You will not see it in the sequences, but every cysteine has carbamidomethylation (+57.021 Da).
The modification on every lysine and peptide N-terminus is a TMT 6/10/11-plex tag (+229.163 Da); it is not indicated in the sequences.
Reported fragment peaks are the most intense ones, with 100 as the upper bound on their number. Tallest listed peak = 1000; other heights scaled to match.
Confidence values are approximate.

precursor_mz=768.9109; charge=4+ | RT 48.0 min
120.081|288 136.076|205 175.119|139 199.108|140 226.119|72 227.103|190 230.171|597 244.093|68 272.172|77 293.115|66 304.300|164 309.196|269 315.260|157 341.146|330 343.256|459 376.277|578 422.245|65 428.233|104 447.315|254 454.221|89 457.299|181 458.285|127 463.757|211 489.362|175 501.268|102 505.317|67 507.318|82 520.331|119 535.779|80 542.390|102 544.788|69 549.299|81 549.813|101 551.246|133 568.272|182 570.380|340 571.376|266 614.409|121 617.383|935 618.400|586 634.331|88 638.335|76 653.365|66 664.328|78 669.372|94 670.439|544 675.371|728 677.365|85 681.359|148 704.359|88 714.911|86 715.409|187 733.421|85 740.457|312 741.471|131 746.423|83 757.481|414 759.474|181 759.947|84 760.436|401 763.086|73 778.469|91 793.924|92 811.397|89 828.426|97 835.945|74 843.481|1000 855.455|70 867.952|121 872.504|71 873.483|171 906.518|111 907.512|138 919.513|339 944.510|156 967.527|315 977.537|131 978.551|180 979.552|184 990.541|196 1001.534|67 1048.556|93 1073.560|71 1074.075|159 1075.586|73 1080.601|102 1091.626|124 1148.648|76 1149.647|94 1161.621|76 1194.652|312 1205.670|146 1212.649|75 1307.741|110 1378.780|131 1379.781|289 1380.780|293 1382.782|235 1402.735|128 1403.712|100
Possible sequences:
#1 AVGSMPTAGSAGSVPENLNLFPEPGSK 90%
Modified residues: only the fixed ones; Formula: C129[13C]8H220N32[15N]2O43S; Calculated mass: 3071.6003 Da; Error: +4.6 ppm; Matched intensity: 34%; Bond coverage: 12 of 26; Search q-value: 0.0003; Source protein: Small ArfGAP2 (Smap2, A0A8J8XM71); Order not fixed by the main ion series: A1-G3, S4-M5, P6-T7, S10-V14, P15-L20, G25-S26
Labelled peaks: 376.28 y1, 520.33 y3, 617.38 y4, 309.20 y4^2+, 746.42 y5, 843.48 y6, 422.25 y6^2+, 990.54 y7, 835.95 y13^2+, 457.30 b3, 675.37 b5, 873.48 b7, 944.51 b8, 1001.53 b9, 1402.74 b14, 855.46 b7-18, 341.15 int(PEN), 568.27 int(PENLN), 681.36 int(PENLNL), 120.08 immonium F, 230.17 tag ion
Another precursor seems to contribute: ALSIYEALGGPQDPNVAK, 3+, precursor 767.77. Ions: 447.32 y2, 614.41 b4, 757.48 y5, 872.50 y6, 906.52 b6

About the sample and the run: Species of origin: Rattus norvegicus. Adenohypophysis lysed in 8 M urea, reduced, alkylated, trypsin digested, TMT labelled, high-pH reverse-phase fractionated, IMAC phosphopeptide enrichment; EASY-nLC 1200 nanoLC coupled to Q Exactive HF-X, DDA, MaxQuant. The sample: material: adenohypophysis; multiplexed conditions: negative control and GnRH (gonadorelin) treated. Cleavage enzyme: trypsin. The method of fragmentation was HCD.